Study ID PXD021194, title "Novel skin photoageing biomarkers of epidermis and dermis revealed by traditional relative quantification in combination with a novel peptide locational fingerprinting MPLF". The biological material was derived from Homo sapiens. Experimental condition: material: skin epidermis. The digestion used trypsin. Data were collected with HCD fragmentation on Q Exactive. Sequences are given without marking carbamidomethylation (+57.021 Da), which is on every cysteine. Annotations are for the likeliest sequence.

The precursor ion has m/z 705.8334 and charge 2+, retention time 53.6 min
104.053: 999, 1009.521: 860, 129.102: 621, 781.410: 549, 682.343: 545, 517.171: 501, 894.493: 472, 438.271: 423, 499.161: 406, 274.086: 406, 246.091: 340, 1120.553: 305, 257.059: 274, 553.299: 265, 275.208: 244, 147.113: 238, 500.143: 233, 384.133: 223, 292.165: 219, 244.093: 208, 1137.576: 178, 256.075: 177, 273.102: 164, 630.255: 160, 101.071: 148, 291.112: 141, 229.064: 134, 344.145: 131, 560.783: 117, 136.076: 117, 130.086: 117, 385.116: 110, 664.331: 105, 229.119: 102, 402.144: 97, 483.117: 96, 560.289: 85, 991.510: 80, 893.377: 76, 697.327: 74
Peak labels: no ion series assigned
Match: unknown
Observed mass: 1409.652 Da